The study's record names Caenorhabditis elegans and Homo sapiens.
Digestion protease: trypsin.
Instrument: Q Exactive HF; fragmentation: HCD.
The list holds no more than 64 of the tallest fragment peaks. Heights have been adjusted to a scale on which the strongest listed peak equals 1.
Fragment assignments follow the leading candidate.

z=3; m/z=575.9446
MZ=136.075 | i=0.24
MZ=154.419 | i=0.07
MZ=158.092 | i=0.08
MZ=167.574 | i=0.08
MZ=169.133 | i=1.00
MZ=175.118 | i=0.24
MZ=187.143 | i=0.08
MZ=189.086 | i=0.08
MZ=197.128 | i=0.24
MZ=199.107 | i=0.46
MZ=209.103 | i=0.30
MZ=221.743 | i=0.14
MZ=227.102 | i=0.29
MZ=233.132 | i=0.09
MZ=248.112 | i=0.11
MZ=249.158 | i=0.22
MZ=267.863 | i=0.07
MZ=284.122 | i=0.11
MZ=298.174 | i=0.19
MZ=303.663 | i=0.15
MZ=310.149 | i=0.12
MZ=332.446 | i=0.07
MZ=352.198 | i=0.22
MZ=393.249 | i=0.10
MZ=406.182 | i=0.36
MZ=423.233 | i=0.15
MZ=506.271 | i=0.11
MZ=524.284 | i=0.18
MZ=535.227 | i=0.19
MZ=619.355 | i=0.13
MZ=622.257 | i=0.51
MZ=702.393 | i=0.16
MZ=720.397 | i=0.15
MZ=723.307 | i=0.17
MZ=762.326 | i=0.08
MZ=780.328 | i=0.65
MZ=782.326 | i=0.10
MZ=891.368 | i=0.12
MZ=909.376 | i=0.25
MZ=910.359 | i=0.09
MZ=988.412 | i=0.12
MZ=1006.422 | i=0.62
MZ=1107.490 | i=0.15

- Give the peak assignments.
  {"175.118": "y1", "406.182": "y3", "535.227": "y4", "622.257": "y5", "723.307": "y6", "780.328": "y7", "909.376": "y8", "1006.422": "y9", "197.128": "b2", "298.174": "b3", "619.355": "b6", "720.397": "b7", "158.092": "y1-NH3", "762.326": "y7-H2O", "891.368": "y8-H2O", "988.412": "y9-H2O", "393.249": "b4-H2O", "702.393": "b7-H2O", "169.133": "a2", "189.086": "int. TS", "199.107": "int. TP", "209.103": "int. HA", "227.102": "int. PE", "284.122": "int. PEG", "310.149": "int. HAT", "352.198": "int. TIH", "423.233": "int. TIHA"}

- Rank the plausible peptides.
  PVTIHATPEGTSEAC(cam)R (99%)

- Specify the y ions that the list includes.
  y1, y3, y4, y5, y6, y7, y8 and y9.

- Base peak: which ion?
  m/z 169.133 corresponds to a2, i.e. the first 2 residues (PV), charge 1+, minus CO.